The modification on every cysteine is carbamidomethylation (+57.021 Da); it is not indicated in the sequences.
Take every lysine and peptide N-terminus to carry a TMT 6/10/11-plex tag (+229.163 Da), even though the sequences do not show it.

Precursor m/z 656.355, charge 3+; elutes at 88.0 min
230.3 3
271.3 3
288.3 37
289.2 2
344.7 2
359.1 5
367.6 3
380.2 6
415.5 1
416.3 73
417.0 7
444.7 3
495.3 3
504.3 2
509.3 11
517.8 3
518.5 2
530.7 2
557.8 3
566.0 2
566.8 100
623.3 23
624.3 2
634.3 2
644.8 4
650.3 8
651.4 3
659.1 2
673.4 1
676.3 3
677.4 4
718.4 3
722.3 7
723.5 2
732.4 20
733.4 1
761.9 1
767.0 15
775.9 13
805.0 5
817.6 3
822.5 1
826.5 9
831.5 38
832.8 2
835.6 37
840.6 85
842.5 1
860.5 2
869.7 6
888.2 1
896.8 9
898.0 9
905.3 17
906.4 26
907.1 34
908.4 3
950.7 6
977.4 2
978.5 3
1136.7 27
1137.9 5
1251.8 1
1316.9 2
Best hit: EKDGEDLAFSEIR
Estimated probability: 0.99
Elemental formula: C80[13C]8H141N19[15N]2O29; Calculated monoisotopic mass: 1966.0413 Da; Cleavages seen: 10 of 12; Species: Paratrimastix pyriformis; Neutral mass: 1966.043 Da; Residues the ladder does not order: K2-D3, G4-E5
Fragment matches:
566.8,b6^2+
840.6,b11^2+
416.3,b3^2+
831.5,b3 or b11-18^2+
288.3,y2
835.6,y7
1136.7,y10
623.3,b7^2+
732.4,b9^2+
767.0,b10-18^2+
775.9,b10^2+
509.3,b5^2+
896.8,b12^2+
722.3,y6
950.7,y8
805.0,y12^2+
1137.9,y10 M+1
817.6,y7-18
271.3,y2-17
504.3,y4
1316.9,b8

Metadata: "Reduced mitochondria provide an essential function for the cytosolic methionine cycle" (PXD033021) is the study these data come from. Organism(s): Paratrimastix pyriformis. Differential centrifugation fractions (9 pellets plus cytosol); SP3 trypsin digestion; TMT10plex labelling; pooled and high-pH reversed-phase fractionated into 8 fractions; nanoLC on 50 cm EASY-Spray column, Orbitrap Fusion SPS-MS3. Protease used: trypsin. Data were collected with CID fragmentation on Orbitrap Fusion. Low-resolution MS/MS; allow 0.5 m/z on fragment masses.